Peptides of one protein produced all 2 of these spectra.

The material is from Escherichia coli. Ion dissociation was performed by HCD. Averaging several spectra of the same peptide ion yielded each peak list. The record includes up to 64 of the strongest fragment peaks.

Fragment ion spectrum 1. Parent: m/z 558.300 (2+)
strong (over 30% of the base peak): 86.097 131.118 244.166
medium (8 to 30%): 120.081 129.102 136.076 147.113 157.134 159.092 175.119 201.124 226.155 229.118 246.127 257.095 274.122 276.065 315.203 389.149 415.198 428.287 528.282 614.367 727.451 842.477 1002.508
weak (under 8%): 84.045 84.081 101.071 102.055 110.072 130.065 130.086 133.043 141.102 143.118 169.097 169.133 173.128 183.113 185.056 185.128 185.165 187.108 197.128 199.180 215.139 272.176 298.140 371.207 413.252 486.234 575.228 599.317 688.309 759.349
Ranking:
- LC(cam)DLWLAPK, almost certain, 99%
Peak annotations:
| m/z | ion |
|---|---|
| 84.081 | K-NH3 immonium |
| 86.097 | L/I immonium |
| 129.102 | y1-H2O+ |
| 130.086 | y1-NH3+ |
| 133.043 | C(cam) immonium |
| 141.102 | internal AP-CO |
| 147.113 | y1+ |
| 157.134 | internal LA-CO |
| 159.092 | W immonium |
| 169.097 | internal AP |
| 185.128 | internal LA |
| 201.124 | internal DL-CO |
| 226.155 | y2-H2O+ |
| 229.118 | internal DL |
| 244.166 | y2+ |
| 246.127 | a2+ |
| 274.122 | b2+ |
| 276.065 | internal C(cam)D |
| 315.203 | y3+ |
| 371.207 | internal WLA |
| 389.149 | b3+ |
| 413.252 | internal LWL |
| 415.198 | internal DLW |
| 428.287 | y4+ |
| 528.282 | internal DLWL |
| 575.228 | internal C(cam)DLW |
| 614.367 | y5+ |
| 688.309 | b5+ |
| 727.451 | y6+ |
| 842.477 | y7+ |
| 1002.508 | y8+ |

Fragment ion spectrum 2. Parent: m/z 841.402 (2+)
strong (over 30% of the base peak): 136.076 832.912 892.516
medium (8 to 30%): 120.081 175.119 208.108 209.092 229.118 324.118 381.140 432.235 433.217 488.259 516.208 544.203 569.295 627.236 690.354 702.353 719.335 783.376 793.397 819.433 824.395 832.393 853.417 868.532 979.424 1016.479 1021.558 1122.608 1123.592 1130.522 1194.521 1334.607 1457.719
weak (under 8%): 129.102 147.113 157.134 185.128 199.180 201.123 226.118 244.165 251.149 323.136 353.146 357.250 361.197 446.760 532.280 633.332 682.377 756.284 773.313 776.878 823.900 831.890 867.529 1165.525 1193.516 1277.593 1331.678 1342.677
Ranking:
- LAYGFNYYGTVGSNR, almost certain, 99%
Peak annotations:
| m/z | ion |
|---|---|
| 120.081 | F immonium |
| 136.076 | Y immonium |
| 157.134 | a2+ |
| 175.119 | y1+ |
| 185.128 | b2+ |
| 433.217 | y4+ |
| 532.280 | y5+ |
| 633.332 | y6+ |
| 690.354 | y7+ |
| 832.393 | precursor-H2O++ |
| 853.417 | y8+ |
| 1016.479 | y9+ |
| 1130.522 | y10+ |
| 1277.593 | y11+ |
| 1334.607 | y12+ |

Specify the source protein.
Respiratory nitrate reductase 1 alpha chain (narG, P09152).

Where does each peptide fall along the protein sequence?
LCDLWLAPK (291-299), LAYGFNYYGTVGSNR (1205-1219).

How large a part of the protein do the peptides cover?
In residues: 24 of 1247, or 2%.